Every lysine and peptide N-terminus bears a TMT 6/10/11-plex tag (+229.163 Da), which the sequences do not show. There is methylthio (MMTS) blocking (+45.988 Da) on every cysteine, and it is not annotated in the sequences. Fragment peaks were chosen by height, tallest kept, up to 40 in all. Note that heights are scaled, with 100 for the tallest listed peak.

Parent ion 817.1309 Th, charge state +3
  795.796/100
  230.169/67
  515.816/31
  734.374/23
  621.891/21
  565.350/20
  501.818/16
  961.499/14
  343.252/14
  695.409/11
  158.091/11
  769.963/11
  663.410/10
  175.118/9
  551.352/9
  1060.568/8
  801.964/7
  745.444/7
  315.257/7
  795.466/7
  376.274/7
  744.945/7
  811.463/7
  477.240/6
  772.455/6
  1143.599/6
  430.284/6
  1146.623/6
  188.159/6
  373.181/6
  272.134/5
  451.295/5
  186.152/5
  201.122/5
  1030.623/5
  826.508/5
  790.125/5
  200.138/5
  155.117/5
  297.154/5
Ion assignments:
158.091: y1-17
175.118: y1
201.122: internal SL
230.169: whole tag
272.134: y3-17
315.257: a1
343.252: b1
373.181: y4-17
430.284: b2
451.295: b4^2
477.240: y5
515.816: b5^2
565.350: b6^2
621.891: b7^2
695.409: b8^2
734.374: y8
744.945: b9^2
745.444: b9^2+i
795.796: precursor-64^3
801.964: b10^2
961.499: y10
1030.623: b5
1060.568: y11
1143.599: y12-64
Matches:
  LSKNEVLM[Oxidation]VNIGSLSTGGR [0.99]
Mass error: -2.7 ppm; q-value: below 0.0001

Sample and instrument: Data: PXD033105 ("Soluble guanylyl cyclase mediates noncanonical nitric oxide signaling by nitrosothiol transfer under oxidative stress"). Species in the dataset: Mus musculus and Rattus norvegicus. Proteins were subjected to digestion with trypsin. MS instrument: Q Exactive HF.